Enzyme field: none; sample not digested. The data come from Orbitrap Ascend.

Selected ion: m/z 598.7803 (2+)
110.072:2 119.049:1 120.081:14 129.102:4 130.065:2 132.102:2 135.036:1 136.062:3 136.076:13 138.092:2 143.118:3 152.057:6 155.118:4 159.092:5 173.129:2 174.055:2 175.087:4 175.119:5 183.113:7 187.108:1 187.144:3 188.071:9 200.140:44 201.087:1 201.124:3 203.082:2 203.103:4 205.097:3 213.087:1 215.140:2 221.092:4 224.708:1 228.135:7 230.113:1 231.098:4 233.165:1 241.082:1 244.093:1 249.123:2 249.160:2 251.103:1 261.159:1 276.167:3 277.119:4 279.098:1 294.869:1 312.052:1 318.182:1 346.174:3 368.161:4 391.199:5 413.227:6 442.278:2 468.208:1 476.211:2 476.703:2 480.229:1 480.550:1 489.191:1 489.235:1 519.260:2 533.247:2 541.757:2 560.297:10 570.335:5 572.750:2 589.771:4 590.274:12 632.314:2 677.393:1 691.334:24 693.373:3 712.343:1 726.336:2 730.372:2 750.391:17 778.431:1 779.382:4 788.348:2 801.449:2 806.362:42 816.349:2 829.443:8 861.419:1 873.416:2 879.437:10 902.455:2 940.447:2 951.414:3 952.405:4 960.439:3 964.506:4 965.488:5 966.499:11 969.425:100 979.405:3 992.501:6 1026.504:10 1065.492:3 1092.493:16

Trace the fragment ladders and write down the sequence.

Since the precursor at m/z 598.7803 has charge 2+, its neutral mass is 1195.546 Da.

y ladder, starting at 19.018 for water plus a proton, read from the C-terminus:
y1 175.119: +156.101 = R
y2 276.167: +101.048 = T
y3 413.227: +137.060 = H
y4 560.297: +147.070 = F
y5 691.334: +131.037 = M
y6 806.362: +115.028 = D
y7 969.425: +163.063 = Y
The whole peptide (MH+) lies 227.13 above the last y ion, matching tentatively A + R, or L/I + N, or Q + V, order unknown

b-ion series, N-terminus onward, starting at 1.007 (a proton):
b2 228.135: +227.128 = tentatively A + R, or L/I + N, or Q + V, order unknown
b3 391.199: +163.064 = Y

Reading, N- to C-terminus: <227.128>YDMFHTR (unresolved stretches are given as masses).

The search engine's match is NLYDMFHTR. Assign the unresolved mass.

227.128: NL, 227.127 by calculation
Its calculated mass is 1195.544 Da, and the precursor gives 1195.546.

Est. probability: 0.99
Peak annotations:
  175.119 y1
  276.167 y2
  413.227 y3
  560.297 y4
  691.334 y5
  346.174 y5++
  806.362 y6
  969.425 y7
  541.757 y8++
  228.135 b2
  391.199 b3
  788.348 y6-H2O
  951.414 y7-H2O
  952.405 y7-NH3
  476.211 y7-H2O++
  476.703 y7-NH3++
  1065.492 y8-NH3
  533.247 y8-NH3++
  200.140 a2
  589.771 precursor-H2O++
  590.274 precursor-NH3++
  251.103 int(YD-CO)
  279.098 int(YD)
  110.072 imm H
  120.081 imm F
  136.076 imm Y